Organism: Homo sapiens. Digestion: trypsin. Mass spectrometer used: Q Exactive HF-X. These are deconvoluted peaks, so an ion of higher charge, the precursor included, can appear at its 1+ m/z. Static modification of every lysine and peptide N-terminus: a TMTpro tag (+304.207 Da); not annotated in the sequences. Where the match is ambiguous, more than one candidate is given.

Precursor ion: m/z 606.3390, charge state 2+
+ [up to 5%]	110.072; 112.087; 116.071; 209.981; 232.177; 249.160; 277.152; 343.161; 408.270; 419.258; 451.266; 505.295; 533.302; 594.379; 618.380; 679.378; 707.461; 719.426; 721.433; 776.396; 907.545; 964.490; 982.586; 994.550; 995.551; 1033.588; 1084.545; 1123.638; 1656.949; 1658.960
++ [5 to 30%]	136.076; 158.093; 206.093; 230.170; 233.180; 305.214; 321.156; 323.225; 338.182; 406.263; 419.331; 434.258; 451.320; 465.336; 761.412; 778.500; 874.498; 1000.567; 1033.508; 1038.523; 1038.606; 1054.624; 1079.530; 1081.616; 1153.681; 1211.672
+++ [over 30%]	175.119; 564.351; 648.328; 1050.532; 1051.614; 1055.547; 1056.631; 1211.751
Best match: NNDLLYR, probability 99%
Chemical formula: C47[13C]7H87N13[15N]2O16 | Theoretical neutral mass: 1210.6631 Da | Precursor mass error: +0.3 ppm | Matched intensity: 31% | Cleavages seen: 6 of 6 | Neutral mass: 1210.663 Da | Order taken from the database: none
Fragment matches:
112.087  imm. R-NH3
136.076  imm. Y
158.093  y1-NH3
175.119  y1
305.214  whole tag
321.156  y2-NH3
338.182  y2
343.161  NDL internal
419.258  b1
451.266  y3
533.302  b2
564.351  y4
648.328  b3
679.378  y5
761.412  b4
776.396  y6-NH3
874.498  b5
1211.672  precursor